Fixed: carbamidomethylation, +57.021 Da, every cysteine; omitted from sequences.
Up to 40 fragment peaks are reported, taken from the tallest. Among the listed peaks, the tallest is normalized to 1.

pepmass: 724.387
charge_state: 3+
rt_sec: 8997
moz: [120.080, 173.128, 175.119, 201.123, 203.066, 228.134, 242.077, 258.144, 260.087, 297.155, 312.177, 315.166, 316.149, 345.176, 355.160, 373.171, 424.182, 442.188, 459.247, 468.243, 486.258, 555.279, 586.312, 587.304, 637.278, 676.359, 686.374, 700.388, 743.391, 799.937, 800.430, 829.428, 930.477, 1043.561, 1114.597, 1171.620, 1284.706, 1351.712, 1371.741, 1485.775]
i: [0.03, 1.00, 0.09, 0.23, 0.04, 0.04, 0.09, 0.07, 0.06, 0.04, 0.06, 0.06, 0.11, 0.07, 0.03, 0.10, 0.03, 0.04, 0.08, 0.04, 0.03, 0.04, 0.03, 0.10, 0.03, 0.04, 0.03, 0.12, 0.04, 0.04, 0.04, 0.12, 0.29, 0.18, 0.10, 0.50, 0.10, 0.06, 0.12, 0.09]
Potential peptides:
1. SLDSGLLNSLGALTELQFHR 0.98
Formula: C95H155N27O31; Matched intensity: 92%; Bonds covered: 16 of 19; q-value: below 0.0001; Taxon: Homo sapiens; Observed mass: 2170.139 Da; Specificity: one end was not made by the enzyme
Matched peaks: {"a2": 173.128, "y10": 1171.620, "y7": 930.477, "b2": 201.123, "y8": 1043.561, "y5": 700.388, "y6": 829.428, "y12": 1371.741, "b3": 316.149, "internal-LDSG": 373.171, "y11": 1284.706, "y4": 587.304, "y9": 1114.597, "y1": 175.119, "internal-DSG-H2O": 242.077, "y13": 1485.775, "y3": 459.247, "internal-SGL": 258.144, "internal-DSG": 260.087, "internal-LNS": 315.166, "y2": 312.177, "b5-H2O": 442.188, "b6-H2O": 555.279, "y13++": 743.391, "y14++": 799.937, "internal-LNS-H2O": 297.155, "internal-DS": 203.066, "internal-LN": 228.134, "y10++": 586.312, "Imm-F": 120.080, "b7": 686.374}

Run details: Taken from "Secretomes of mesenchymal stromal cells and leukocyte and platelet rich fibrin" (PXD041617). Source organism: Homo sapiens. The study compares the secreted proteome of human bone marrow mesenchymal stromal cells with that of leukocyte- and platelet-rich fibrin, an established growth-factor therapy, in the context of wound healing and regeneration. Conditioned media from three donors per group were analysed by label-free quantitative proteomics, with an additional pooled sample per group. Experimental condition: material: L-PRF conditioned medium; extract: conditioned medium, 3 kDa ultrafiltration. Enzyme used for proteolysis: trypsin. Recorded with HCD fragmentation (instrument: LTQ Orbitrap Elite).